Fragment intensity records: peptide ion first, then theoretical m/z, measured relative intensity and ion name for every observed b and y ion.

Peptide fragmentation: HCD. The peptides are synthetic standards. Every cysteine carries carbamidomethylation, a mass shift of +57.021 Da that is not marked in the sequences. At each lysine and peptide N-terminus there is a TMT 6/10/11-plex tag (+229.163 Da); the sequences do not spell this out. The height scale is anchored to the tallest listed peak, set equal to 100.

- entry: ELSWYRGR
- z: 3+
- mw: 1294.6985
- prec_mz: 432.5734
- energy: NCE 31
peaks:
#1 pk 908.472 3 = b5
#2 pk 824.416 2 = y6
#3 pk 745.408 23 = b4
#4 pk 737.384 3 = y5
#5 pk 559.329 100 = b3
#6 pk 551.305 6 = y4
#7 pk 532.790 11 = b6++
#8 pk 472.297 49 = b2
#9 pk 469.254 47 = y7++
#10 pk 412.712 7 = y6++
#11 pk 388.242 6 = y3
#12 pk 369.196 6 = y5++
#13 pk 359.213 49 = b1
#14 pk 276.156 7 = y4++
#15 pk 232.140 23 = y2
#16 pk 175.119 33 = y1

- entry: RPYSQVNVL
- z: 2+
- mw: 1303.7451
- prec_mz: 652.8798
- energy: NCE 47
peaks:
#1 pk 1074.589 11 = b7
#2 pk 960.546 5 = b6
#3 pk 919.488 2 = y8
#4 pk 861.478 33 = b5
#5 pk 733.419 24 = b4
#6 pk 646.387 3 = b3
#7 pk 537.798 25 = b7++
#8 pk 483.324 2 = b2
#9 pk 480.777 16 = b6++
#10 pk 431.243 100 = b5++
#11 pk 386.271 49 = b1
#12 pk 367.213 28 = b4++
#13 pk 345.213 5 = y3
#14 pk 231.170 10 = y2
#15 pk 132.102 10 = y1

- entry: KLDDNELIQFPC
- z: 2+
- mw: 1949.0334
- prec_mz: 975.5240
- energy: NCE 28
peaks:
#1 pk 1674.947 5 = b10
#2 pk 1527.878 6 = b9
#3 pk 1399.820 8 = b8
#4 pk 1286.736 5 = b7
#5 pk 1173.652 2 = b6
#6 pk 930.566 4 = b4
#7 pk 886.503 1 = b11++
#8 pk 837.977 50 = b10++
#9 pk 815.539 3 = b3
#10 pk 764.443 100 = b9++
#11 pk 700.414 29 = b8++
#12 pk 643.871 19 = b7++
#13 pk 587.428 1 = b1
#14 pk 587.329 6 = b6++
#15 pk 551.228 4 = y4
#16 pk 423.170 23 = y3
#17 pk 276.101 82 = y2
#18 pk 179.048 5 = y1

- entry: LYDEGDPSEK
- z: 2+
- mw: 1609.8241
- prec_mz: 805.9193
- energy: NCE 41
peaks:
#1 pk 1268.584 2 = y9
#2 pk 1106.520 2 = b8
#3 pk 1105.521 2 = y8
#4 pk 990.494 3 = y7
#5 pk 922.436 39 = b6
#6 pk 861.452 4 = y6
#7 pk 807.409 6 = b5
#8 pk 804.430 2 = y5
#9 pk 750.387 10 = b4
#10 pk 689.403 100 = y4
#11 pk 621.345 52 = b3
#12 pk 592.350 12 = y3
#13 pk 506.318 19 = b2
#14 pk 505.318 15 = y2
#15 pk 376.276 38 = y1
#16 pk 343.254 53 = b1

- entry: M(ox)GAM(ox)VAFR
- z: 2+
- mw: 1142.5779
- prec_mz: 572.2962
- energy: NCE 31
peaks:
#1 pk 969.474 18 = b7
#2 pk 822.405 45 = b6
#3 pk 767.387 55 = y7
#4 pk 751.368 26 = b5
#5 pk 710.365 7 = y6
#6 pk 652.300 24 = b4
#7 pk 505.264 12 = b3
#8 pk 492.293 13 = y4
#9 pk 393.224 5 = y3
#10 pk 377.206 84 = b1
#11 pk 322.187 7 = y2
#12 pk 175.119 100 = y1

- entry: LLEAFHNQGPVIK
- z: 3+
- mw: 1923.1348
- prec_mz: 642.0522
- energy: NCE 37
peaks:
#1 pk 1054.588 3 = b7
#2 pk 984.604 10 = y7
#3 pk 940.545 8 = b6
#4 pk 870.561 10 = y6
#5 pk 803.486 100 = b5
#6 pk 742.502 61 = y5
#7 pk 718.398 4 = b11++
#8 pk 685.481 55 = y4
#9 pk 668.864 3 = b10++
#10 pk 656.418 88 = b4
#11 pk 620.338 17 = b9++
#12 pk 591.827 16 = b8++
#13 pk 588.428 14 = y3
#14 pk 585.381 45 = b3
#15 pk 561.335 6 = y8++
#16 pk 527.798 48 = b7++
#17 pk 489.360 59 = y2
#18 pk 470.776 36 = b6++
#19 pk 456.338 12 = b2
#20 pk 376.276 74 = y1
#21 pk 343.254 19 = b1